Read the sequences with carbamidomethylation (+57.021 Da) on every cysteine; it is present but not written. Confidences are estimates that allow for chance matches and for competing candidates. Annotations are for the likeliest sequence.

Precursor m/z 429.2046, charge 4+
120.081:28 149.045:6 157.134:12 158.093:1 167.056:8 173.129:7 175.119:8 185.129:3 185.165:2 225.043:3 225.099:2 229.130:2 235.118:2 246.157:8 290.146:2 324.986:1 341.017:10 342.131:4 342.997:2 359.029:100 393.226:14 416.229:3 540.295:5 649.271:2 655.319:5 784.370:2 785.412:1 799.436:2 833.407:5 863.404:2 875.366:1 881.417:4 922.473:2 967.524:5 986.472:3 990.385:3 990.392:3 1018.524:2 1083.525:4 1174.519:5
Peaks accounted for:
175.119 y1 +R
246.157 y2 +A
393.226 y3 +F
540.295 y4 +F
655.319 y5 +D
784.370 y6 +E
881.417 y7 +P
185.129 b2 +AI
1174.519 b11
158.093 y1-NH3
229.130 y2-NH3
863.404 y7-H2O
157.134 a2
342.131 int(PED)
120.081 immonium F
Match: AIAEHSHSPEDFFAR
Confidence: near certain
Molecular formula: C76H108N22O24; Calculated mass: 1712.7907 Da; Share of listed intensity explained: 36%; Bonds covered: 8 of 14; Protein: YjjI family glycine radical enzyme (HWQ14_01500, A0A7H8U9C1); Residues: 252-266; Taxon: Enterobacter cloacae; Residues the ladder does not order: A1-I2, A3-S8

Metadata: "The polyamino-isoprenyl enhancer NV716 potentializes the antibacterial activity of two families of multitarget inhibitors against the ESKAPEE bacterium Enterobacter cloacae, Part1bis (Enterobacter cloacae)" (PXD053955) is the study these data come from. Organism of origin: Enterobacter cloacae. Recorded for this sample: strain: ATCC 23355; material: cell lysate; extract: streptavidin enrichment of click-labelled proteins. Protease for the digest: trypsin. Instrument: Q Exactive Plus. The peak lists were processed by MaxQuant, which moves fragments of known charge to their 1+ m/z.